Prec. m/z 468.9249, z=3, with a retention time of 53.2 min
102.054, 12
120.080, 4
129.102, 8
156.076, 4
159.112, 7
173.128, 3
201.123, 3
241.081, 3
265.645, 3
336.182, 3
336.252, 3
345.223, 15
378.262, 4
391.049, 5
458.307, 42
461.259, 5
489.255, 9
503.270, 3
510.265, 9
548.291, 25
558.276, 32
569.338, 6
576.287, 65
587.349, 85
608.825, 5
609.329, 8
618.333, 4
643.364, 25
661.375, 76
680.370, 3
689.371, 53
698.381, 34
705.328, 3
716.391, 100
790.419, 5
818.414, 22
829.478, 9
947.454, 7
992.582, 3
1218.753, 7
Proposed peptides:
1. AGRGFSLEELRVA	high, 99%
Modified residues: none
Chemical formula: C61H101N19O19
Calculated monoisotopic mass: 1403.7521 Da
Error: +0.5 ppm
Explained intensity: 86%
Backbone bonds with an ion: 7 of 12
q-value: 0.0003
Measured neutral mass: 1403.753 Da
Residues whose order the peaks leave open: A1-F5, V12-A13
Fragment assignments:
102.054, 12 = immonium E
120.080, 4 = immonium F
129.102, 8 = unknown
156.076, 4 = unknown
159.112, 7 = unknown
173.128, 3 = internal-SL-28
201.123, 3 = internal-SL
241.081, 3 = unknown
265.645, 3 = unknown
336.182, 3 = b7-18^2
336.252, 3 = unknown
345.223, 15 = y3
378.262, 4 = unknown
391.049, 5 = unknown
458.307, 42 = y4
461.259, 5 = a5
489.255, 9 = b5
503.270, 3 = unknown
510.265, 9 = unknown
548.291, 25 = a6
558.276, 32 = b6-18
569.338, 6 = y5-18
576.287, 65 = b6
587.349, 85 = y5
608.825, 5 = b11^2
609.329, 8 = unknown
618.333, 4 = unknown
643.364, 25 = unknown
661.375, 76 = a7
680.370, 3 = unknown
689.371, 53 = b7
698.381, 34 = y6-18
705.328, 3 = unknown
716.391, 100 = y6
790.419, 5 = a8
818.414, 22 = b8
829.478, 9 = y7
947.454, 7 = b9
992.582, 3 = unknown
1218.753, 7 = unknown

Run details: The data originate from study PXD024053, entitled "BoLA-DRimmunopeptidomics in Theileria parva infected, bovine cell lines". Sampled organism(s): Bos taurus. Was there a digestion step? No, the peptides were measured without protease treatment.